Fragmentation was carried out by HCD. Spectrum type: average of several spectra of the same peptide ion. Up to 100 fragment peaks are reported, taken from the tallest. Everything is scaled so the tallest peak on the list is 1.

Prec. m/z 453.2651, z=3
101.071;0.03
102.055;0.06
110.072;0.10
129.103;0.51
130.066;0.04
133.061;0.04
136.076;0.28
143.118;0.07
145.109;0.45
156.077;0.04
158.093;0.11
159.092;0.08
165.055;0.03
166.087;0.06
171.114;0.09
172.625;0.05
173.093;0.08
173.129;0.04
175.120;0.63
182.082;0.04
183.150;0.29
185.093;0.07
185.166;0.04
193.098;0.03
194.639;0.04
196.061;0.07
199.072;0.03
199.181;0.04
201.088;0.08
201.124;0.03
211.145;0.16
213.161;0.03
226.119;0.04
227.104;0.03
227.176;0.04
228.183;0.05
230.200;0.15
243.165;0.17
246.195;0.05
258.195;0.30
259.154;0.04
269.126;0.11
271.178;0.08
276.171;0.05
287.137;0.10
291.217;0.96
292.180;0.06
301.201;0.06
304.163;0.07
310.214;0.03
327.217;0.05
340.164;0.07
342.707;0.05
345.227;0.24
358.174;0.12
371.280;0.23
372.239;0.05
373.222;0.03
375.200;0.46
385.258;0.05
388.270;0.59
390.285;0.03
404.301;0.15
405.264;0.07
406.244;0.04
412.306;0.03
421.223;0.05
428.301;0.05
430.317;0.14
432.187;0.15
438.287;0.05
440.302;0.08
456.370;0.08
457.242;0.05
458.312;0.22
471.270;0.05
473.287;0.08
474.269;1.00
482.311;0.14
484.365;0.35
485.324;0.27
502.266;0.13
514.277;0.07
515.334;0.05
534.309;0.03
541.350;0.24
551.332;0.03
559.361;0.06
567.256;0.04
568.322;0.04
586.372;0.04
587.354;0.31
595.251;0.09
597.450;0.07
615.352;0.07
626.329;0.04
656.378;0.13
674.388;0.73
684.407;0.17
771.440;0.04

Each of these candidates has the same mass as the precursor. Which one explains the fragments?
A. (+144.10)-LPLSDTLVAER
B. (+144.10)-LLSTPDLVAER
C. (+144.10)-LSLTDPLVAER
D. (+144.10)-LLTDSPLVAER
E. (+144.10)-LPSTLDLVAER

C
b and y ion matches: 8 for A, 10 for B, 13 for C, 11 for D and 8 for E.

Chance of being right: 99%
Fragment matches: y4 at 474.269 | b5 at 674.388 | y1 at 175.120 | y3 at 375.200 | whole tag at 145.109 | y5 at 587.354 | b1 at 258.195 | int PL-CO at 183.150 | b2 at 345.227 | b4-H2O at 541.350 | b3 at 458.312 | y6 at 684.407 | int PL at 211.145 | a1 at 230.200 | a3 at 430.317 | b5-H2O at 656.378 | y3-NH3 at 358.174 | y1-NH3 at 158.093 | y2-NH3 at 287.137 | int VA at 171.114 | int AE at 201.088 | b3-H2O at 440.302 | int AE-CO at 173.093 | y2 at 304.163 | int VA-CO at 143.118 | immonium E at 102.055 | b4 at 559.361 | y4-NH3 at 457.242 | b2-H2O at 327.217 | y6++ at 342.707 | b6 at 771.440 | int LV-CO at 185.166 | int SL-CO at 173.129 | int SL at 201.124 | int LV at 213.161 | int PLV at 310.214